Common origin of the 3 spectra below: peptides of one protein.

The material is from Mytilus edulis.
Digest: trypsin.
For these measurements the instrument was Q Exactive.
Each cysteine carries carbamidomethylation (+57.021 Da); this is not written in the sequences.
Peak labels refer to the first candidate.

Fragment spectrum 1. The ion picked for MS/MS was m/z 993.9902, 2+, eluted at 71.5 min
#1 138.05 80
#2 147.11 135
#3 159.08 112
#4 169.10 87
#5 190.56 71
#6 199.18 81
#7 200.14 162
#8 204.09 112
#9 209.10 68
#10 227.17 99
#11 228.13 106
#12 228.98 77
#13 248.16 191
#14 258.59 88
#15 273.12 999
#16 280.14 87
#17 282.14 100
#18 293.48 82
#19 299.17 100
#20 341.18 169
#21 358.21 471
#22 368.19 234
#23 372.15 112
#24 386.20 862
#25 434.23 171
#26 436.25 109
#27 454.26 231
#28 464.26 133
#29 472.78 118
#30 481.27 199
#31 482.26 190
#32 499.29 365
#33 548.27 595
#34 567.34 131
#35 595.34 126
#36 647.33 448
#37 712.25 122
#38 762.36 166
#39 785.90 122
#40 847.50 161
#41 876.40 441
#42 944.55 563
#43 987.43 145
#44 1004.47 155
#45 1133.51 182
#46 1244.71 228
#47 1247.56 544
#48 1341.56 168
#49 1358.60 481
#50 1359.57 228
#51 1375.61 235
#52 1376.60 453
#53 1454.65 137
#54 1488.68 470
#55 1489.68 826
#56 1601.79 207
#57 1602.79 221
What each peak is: 147.11 (y(1)), 248.16 (y(2)), 434.23 (y(4)), 548.27 (y(5)), 647.33 (y(6)), 762.36 (y(7)), 876.40 (y(8)), 1004.47 (y(9)), 1133.51 (y(10)), 1247.56 (y(11)), 1375.61 (y(12)), 1488.68 (y(13)), 1601.79 (y(14)), 159.08 (b(2)), 273.12 (b(3)), 386.20 (b(4)), 499.29 (b(5)), 987.43 (y(9)-NH3), 1358.60 (y(12)-NH3), 368.19 (b(4)-H2O), 481.27 (b(5)-H2O), 482.26 (b(5)-NH3), 595.34 (b(6)-NH3), 358.21 (a(4)), 199.18 (internal LL-CO), 200.14 (internal NL-CO), 227.17 (internal LL), 228.13 (internal NL), 299.17 (internal ANL), 372.15 (internal QNE), 1489.68 (y(13)+i), 1602.79 (y(14)+i)
Likeliest peptide: SANLLLQNEQNDVNGETK
Certainty: near certain

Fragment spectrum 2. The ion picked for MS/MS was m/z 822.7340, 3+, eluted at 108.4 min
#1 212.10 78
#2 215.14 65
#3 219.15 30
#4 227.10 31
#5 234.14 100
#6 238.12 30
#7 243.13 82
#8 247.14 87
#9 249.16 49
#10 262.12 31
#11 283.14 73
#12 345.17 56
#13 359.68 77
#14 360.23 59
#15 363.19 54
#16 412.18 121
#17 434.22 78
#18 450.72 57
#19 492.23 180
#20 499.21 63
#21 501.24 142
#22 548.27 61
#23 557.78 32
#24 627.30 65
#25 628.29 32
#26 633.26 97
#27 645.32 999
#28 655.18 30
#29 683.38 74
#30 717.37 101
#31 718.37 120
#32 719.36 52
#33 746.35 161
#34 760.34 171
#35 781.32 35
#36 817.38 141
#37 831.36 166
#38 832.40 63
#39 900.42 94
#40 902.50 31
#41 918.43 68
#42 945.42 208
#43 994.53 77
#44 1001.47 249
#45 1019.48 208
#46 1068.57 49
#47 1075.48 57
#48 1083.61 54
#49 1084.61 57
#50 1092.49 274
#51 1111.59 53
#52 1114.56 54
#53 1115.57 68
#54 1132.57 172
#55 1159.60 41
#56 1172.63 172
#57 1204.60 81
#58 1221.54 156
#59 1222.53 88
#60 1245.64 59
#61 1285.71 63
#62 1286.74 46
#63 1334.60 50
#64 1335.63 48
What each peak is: 234.14 (y(2)), 363.19 (y(3)), 434.22 (y(4)), 548.27 (y(5)), 645.32 (y(6)), 760.34 (y(7)), 945.42 (y(9)), 1092.49 (y(10)), 1221.54 (y(11)), 1334.60 (y(12)), 633.26 (b(5)), 746.35 (b(6)), 817.38 (b(7)), 918.43 (b(8)), 1019.48 (b(9)), 1132.57 (b(10)), 1245.64 (b(11)), 345.17 (y(3)-H2O), 627.30 (y(6)-H2O), 628.29 (y(6)-NH3), 900.42 (b(8)-H2O), 450.72 (b(8)-H2O^2), 1001.47 (b(9)-H2O), 501.24 (b(9)-H2O^2), 1068.57 (b(10)-CH4SO), 1114.56 (b(10)-H2O), 557.78 (b(10)-H2O^2), 212.10 (internal PN), 215.14 (internal TL), 243.13 (internal LE), 262.12 (internal FN), 283.14 (internal PNA), 412.18 (internal PNAE), 499.21 (internal PNAES), 1115.57 (b(10)-H2O+i)
Likeliest peptide: KNQM(+15.99)DIATTLLEFNADPNAESK
Certainty: near certain

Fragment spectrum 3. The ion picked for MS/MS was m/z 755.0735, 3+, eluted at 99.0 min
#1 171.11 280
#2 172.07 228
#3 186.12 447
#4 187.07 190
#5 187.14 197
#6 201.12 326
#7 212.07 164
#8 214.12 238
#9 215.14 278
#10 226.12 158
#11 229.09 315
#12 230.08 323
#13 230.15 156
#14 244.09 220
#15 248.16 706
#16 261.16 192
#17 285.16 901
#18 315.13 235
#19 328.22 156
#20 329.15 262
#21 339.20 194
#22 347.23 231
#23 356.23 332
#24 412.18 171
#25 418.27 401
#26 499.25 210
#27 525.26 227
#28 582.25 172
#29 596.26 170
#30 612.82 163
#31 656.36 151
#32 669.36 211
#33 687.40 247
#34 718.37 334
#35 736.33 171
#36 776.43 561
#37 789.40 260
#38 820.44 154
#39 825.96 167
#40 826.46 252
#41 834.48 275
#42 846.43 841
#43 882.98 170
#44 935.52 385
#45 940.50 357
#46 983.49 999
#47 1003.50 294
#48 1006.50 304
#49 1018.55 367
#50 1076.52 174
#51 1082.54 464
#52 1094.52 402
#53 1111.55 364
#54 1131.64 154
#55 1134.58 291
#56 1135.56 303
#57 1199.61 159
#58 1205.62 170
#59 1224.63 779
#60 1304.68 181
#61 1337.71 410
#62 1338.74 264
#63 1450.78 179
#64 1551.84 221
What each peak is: 248.16 (y(2)), 347.23 (y(3)), 418.27 (y(4)), 718.37 (y(7)), 789.40 (y(8)), 846.43 (y(9)), 983.49 (y(10)), 1111.55 (y(11)), 1224.63 (y(12)), 612.82 (y(12)^2), 1337.71 (y(13)), 669.36 (y(13)^2), 1450.78 (y(14)), 1551.84 (y(15)), 776.43 (y(15)^2), 825.96 (y(16)^2), 882.98 (y(17)^2), 940.50 (y(18)^2), 171.11 (b(2)), 285.16 (b(3)), 499.25 (b(5)), 230.15 (y(2)-H2O), 201.12 (y(4)-NH3^2), 1094.52 (y(11)-NH3), 596.26 (b(6)-NH3), 172.07 (internal GN), 186.12 (internal NV-CO), 187.07 (internal AD), 187.14 (internal TL-CO), 214.12 (internal NV), 215.14 (internal TL), 230.08 (internal DN), 328.22 (internal TLL), 329.15 (internal NVD), 826.46 (y(16)^2+i)
Likeliest peptide: LGNVDNVTLLLQHGANADAVTK
Certainty: near certain

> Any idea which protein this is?
ANK (MEDL_67026, A0A8S3VL63).

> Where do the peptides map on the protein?
SANLLLQNEQNDVNGETK (200-217), LGNVDNVTLLLQHGANADAVTK (503-524), KNQMDIATTLLEFNADPNAESK (635-656).

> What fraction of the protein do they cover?
Residues covered: 62; residues in the protein: 1274; coverage: 5%.